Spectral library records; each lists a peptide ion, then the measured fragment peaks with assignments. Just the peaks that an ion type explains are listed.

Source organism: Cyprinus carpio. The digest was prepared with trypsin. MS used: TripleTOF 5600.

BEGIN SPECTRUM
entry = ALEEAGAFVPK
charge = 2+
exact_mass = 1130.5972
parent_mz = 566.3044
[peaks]
120.083[20.6] "imm F"
129.103[20.6] "y1-H2O"
157.133[67.0] "a2"
185.128[54.2] "b2"
244.166[100.0] "y2"
343.233[16.1] "y3"
490.310[29.2] "y4"
557.308[16.2] "p-H2O++"
561.339[16.1] "y5"
618.356[32.8] "y6"
642.317[16.1] "b7"
689.406[58.1] "y7"
800.430[13.2] "y8-H2O"
818.446[67.3] "y8"
929.467[12.3] "y9-H2O"
947.475[46.9] "y9"
END SPECTRUM
Confidence in the match: very strong

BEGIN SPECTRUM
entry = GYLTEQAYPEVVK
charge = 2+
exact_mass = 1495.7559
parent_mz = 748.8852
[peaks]
129.104[13.7] "y1-H2O"
130.086[10.2] "y1-NH3"
136.075[16.7] "imm Y"
193.096[10.0] "a2"
326.169[38.3] "int. PEV"
417.206[10.0] "b4-H2O"
546.252[13.4] "b5-H2O"
571.339[100.0] "y5"
734.413[40.5] "y6"
805.447[72.1] "y7"
915.500[14.0] "y8-H2O"
916.487[13.6] "y8-NH3"
933.489[16.7] "y8"
1044.528[10.4] "y9-H2O"
1062.543[24.2] "y9"
1163.605[31.9] "y10"
END SPECTRUM
Confidence in the match: very strong

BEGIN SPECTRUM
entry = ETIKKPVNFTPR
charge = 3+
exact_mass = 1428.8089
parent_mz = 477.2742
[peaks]
120.079[50.2] "imm F"
175.117[20.8] "y1"
373.223[20.8] "y3"
471.274[86.5] "p-H2O+++"
520.299[27.8] "b9-H2O++"
543.828[42.5] "y9++"
634.334[93.0] "y5"
733.398[27.8] "y6"
830.456[100.0] "y7"
END SPECTRUM
Confidence in the match: very strong

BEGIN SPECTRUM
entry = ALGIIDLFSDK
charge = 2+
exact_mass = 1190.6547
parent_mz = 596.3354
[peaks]
120.081[7.7] "imm F"
157.135[19.8] "a2"
227.175[7.7] "int. II"
284.197[7.7] "int. LGI"
349.176[19.4] "y3"
496.238[28.0] "y4"
609.324[28.0] "y5"
724.342[23.9] "y6"
837.434[100.0] "y7"
1007.536[60.0] "y9"
END SPECTRUM
Confidence in the match: very strong

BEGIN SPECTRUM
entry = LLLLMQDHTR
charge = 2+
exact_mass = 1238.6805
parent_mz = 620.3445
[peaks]
175.122[7.3] "y1"
199.180[27.0] "a2"
227.177[41.7] "b2"
340.259[29.5] "b3"
413.226[32.3] "y3"
528.257[8.6] "y4"
563.802[7.1] "y9++"
638.312[11.8] "y5-H2O"
656.307[21.5] "y5"
787.353[77.9] "y6"
883.401[9.4] "y7-NH3"
900.430[48.4] "y7"
1013.515[100.0] "y8"
END SPECTRUM
Confidence in the match: very strong